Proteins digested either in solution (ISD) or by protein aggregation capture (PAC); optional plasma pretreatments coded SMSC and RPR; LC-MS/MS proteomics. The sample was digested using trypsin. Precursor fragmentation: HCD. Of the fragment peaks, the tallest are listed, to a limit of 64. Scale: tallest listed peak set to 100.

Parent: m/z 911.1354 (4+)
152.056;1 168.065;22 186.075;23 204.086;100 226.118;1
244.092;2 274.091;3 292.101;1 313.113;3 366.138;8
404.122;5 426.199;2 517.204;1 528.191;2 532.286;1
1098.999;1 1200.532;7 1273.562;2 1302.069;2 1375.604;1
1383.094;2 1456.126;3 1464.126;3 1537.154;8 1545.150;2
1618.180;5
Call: DQC[+57.0215]IVDDITYNVNDTFHK carrying about 1445 Da of N-glycan of unsettled composition - 0.90
Ion assignments: [(532.286, "y4+"), (244.092, "b2+"), (404.122, "b3+"), (517.204, "b4+"), (168.065, "oxonium HexNAc-2H2O"), (186.075, "oxonium HexNAc-H2O"), (204.086, "oxonium HexNAc"), (366.138, "oxonium HexHexNAc"), (528.191, "oxonium Hex2HexNAc"), (1098.999, "Y0++"), (1200.532, "Y1++"), (1273.562, "Y1+Fuc++"), (1302.069, "Y2++"), (1383.094, "Y3++"), (1464.126, "Y4++"), (1545.150, "Y5++")]